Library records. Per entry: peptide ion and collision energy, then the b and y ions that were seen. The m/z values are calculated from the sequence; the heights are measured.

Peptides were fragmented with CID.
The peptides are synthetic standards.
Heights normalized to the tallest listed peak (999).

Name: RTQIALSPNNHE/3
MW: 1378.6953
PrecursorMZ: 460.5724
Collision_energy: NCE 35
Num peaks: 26
250.153 40 b4++
258.156 20 b2+
285.672 360 b5++
305.633 280 y5++
342.214 370 b6++
349.149 320 y6++
386.215 999 b3+
399.162 40 y3+
405.691 210 y7++
434.256 50 b8++
441.209 150 y8++
491.277 10 b9++
497.751 30 y9++
499.299 260 b4+
513.205 80 y4+
548.299 130 b10++
561.781 50 y10++
570.336 320 b5+
610.258 629 y5+
612.304 260 y11++
616.828 20 b11++
683.420 430 b6+
697.290 310 y6+
770.452 100 b7+
810.374 220 y7+
881.411 10 y8+

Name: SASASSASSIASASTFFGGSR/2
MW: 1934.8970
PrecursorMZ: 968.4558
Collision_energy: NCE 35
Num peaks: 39
319.172 10 y3+
376.194 100 y4+
404.178 20 b5+
491.210 20 b6+
508.743 30 y10++
523.262 140 y5+
544.262 60 y11++
562.247 30 b7+
644.320 10 y13++
649.279 40 b8+
670.331 190 y6+
687.836 20 y14++
723.355 20 y15++
736.311 30 b9+
771.378 170 y7+
810.387 60 y17++
845.905 60 y18++
849.395 140 b10+
858.410 450 y8+
889.421 130 y19++
920.432 130 b11+
924.940 30 y20++
929.448 280 y9+
1007.464 50 b12+
1016.480 609 y10+
1078.501 80 b13+
1087.517 999 y11+
1165.533 60 b14+
1200.601 260 y12+
1266.581 20 b15+
1287.633 230 y13+
1374.665 250 y14+
1413.649 40 b16+
1445.702 100 y15+
1532.734 80 y16+
1560.718 30 b17+
1617.739 20 b18+
1619.766 40 y17+
1674.761 10 b19+

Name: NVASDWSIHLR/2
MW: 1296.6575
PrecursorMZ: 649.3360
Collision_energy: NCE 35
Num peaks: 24
214.119 303 b2+
285.156 242 b3+
288.203 182 y2+
313.193 30 y5++
372.188 91 b4+
406.232 91 y6++
425.262 620 y3+
463.746 91 y7++
487.215 136 b5+
507.262 227 y8++
538.346 303 y4+
542.780 923 y9++
562.280 45 b10++
592.315 166 y10++
625.378 575 y5+
673.294 76 b6+
760.326 61 b7+
811.457 711 y6+
873.410 45 b8+
926.484 303 y7+
1010.469 121 b9+
1013.516 666 y8+
1084.553 999 y9+
1123.553 106 b10+

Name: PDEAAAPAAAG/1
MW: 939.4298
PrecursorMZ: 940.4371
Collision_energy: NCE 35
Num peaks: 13
342.130 40 b3+
386.203 320 y5+
413.167 50 b4+
457.241 130 y6+
484.204 70 b5+
528.278 40 y7+
555.241 509 b6+
599.315 10 y8+
652.294 70 b7+
723.331 220 b8+
728.357 20 y9+
794.368 729 b9+
865.405 999 b10+